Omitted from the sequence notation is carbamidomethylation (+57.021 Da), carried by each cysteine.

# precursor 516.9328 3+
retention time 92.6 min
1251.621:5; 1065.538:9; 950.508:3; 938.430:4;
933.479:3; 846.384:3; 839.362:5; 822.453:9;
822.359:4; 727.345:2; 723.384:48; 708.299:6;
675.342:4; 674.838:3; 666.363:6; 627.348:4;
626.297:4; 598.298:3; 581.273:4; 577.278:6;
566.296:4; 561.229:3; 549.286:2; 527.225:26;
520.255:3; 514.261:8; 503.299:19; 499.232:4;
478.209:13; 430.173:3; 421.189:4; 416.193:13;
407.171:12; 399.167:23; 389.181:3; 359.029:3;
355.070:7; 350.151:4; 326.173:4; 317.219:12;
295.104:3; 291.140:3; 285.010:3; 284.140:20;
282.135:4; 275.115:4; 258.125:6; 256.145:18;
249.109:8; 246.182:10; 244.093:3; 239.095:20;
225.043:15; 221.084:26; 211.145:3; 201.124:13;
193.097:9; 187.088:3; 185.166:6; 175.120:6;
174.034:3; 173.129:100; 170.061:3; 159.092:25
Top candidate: SLPWDQVGYWAVK
Match confidence: firm, 99%
Other candidates: none in contention
PTMs: none
Chemical formula: C75H105N17O19
Theoretical neutral mass: 1547.7773 Da
Precursor error: -0.4 ppm
Explained intensity: 68%
Bond coverage: 10 of 12
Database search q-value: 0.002
Source protein: Cytochrome b6 (petB, Q00471)
Observed mass: 1547.777 Da
Residues the ladder does not order: S1-L2, V12-K13
Labelled peaks:
ion	m/z
Imm-W	159.092
a2	173.129
b2	201.124
internal-LP	211.145
internal-DQ	244.093
y2	246.182
internal-PW-CO	256.145
internal-WA	258.125
internal-PW	284.140
y3	317.219
internal-YW	350.151
internal-PWD	399.167
internal-GYW	407.171
internal-YWA	421.189
internal-WDQ	430.173
internal-GYWA	478.209
y4	503.299
internal-YWAV	520.255
internal-PWDQ	527.225
b5-H2O	581.273
internal-PWDQV	626.297
y5	666.363
y11++	674.838
y11++ M+1	675.342
y6	723.384
b6	727.345
y7	822.453
y8-NH3	933.479
y8	950.508
y9	1065.538
y10	1251.621

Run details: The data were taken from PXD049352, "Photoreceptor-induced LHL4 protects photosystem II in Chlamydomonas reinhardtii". Sample origin: Chlamydomonas reinhardtii. The enzyme used for digestion was trypsin. These spectra were measured on Orbitrap Exploris 480.